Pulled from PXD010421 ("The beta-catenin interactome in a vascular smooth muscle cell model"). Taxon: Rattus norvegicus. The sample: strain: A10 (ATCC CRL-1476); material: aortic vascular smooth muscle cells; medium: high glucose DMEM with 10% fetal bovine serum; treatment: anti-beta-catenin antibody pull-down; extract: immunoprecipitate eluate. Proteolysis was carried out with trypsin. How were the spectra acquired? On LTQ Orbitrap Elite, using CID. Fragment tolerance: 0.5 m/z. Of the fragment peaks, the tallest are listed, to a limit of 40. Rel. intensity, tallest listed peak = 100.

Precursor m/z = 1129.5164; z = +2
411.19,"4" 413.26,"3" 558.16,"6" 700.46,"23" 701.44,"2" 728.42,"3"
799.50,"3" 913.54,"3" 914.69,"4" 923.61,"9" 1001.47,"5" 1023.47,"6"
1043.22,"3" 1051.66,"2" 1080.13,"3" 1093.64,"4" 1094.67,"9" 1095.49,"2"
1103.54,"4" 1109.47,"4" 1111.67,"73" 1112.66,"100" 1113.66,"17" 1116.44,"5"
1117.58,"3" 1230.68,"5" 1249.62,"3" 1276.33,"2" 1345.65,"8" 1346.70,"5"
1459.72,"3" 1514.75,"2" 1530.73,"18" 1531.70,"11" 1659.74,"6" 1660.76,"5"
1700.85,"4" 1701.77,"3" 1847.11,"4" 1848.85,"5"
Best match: LVAEWEGQDNDSDQLFYTK
Estimated confidence: near certain, 99%
PTMs: none; Calculated mass: 2257.0175 Da; Cleavages seen: 11 of 18; Organism: Rattus norvegicus; Precursor neutral mass: 2257.018 Da; Stretches of unproven order: L1-V2, A3-E4, G7-Q8, S12-D13, Q14-L15, Y17-K19
What each peak is:
411.19,"4" [y3] 413.26,"3" [b4] 558.16,"6" [y4] 700.46,"23" [a6] 701.44,"2" [?] 728.42,"3" [b6]
799.50,"3" [y6] 913.54,"3" [b8] 914.69,"4" [?] 923.61,"9" [y15++] 1001.47,"5" [y8] 1023.47,"6" [y17++]
1043.22,"3" [?] 1051.66,"2" [?] 1080.13,"3" [?] 1093.64,"4" [?] 1094.67,"9" [?] 1095.49,"2" [?]
1103.54,"4" [?] 1109.47,"4" [?] 1111.67,"73" [?] 1112.66,"100" [?] 1113.66,"17" [?] 1116.44,"5" [y9]
1117.58,"3" [y9 M+1] 1230.68,"5" [y10] 1249.62,"3" [?] 1276.33,"2" [?] 1345.65,"8" [y11] 1346.70,"5" [y11 M+1]
1459.72,"3" [b13] 1514.75,"2" [?] 1530.73,"18" [y13] 1531.70,"11" [y13 M+1] 1659.74,"6" [y14] 1660.76,"5" [y14 M+1]
1700.85,"4" [b15] 1701.77,"3" [b15 M+1] 1847.11,"4" [?] 1848.85,"5" [?]